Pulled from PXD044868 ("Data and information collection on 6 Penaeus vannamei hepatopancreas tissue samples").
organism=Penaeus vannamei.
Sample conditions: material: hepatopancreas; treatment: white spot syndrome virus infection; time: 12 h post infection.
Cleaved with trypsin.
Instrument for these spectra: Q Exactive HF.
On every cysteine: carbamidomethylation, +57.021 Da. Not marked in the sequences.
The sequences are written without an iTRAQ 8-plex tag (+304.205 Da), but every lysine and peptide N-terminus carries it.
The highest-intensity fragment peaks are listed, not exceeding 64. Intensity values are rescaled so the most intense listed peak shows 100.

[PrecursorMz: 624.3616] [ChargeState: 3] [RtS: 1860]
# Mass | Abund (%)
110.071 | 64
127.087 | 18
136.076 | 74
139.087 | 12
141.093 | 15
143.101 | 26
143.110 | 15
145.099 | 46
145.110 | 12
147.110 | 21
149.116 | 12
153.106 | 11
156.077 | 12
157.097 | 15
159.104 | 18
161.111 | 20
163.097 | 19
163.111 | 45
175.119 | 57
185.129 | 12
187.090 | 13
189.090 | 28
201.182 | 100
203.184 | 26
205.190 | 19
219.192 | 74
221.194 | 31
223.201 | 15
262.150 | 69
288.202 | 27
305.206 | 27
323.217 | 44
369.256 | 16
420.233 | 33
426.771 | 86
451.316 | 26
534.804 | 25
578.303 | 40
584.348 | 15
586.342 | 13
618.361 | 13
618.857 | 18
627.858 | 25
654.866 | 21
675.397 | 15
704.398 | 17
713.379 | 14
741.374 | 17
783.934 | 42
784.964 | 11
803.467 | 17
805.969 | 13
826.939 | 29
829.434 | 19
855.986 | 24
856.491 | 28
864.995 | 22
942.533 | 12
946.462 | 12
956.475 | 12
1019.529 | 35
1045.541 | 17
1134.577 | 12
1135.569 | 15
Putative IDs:
#1 KDSEVSIIESR: 99%
Modified residues: only the fixed ones
Formula: C66[13C]14H139N21[15N]2O27
Explained intensity: 25%
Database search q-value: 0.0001
Protein's organism: Penaeus vannamei
Peak identities: [(175.119, "y1+"), (262.150, "y2+"), (369.256, "b1++"), (426.771, "b2++"), (534.804, "b4++"), (584.348, "b5++"), (618.361, "precursor-H2O+++"), (618.857, "b6-H2O++"), (627.858, "b6++"), (675.397, "b7-H2O++"), (704.398, "y6+"), (803.467, "y7+"), (1019.529, "y9+"), (1134.577, "y10+")]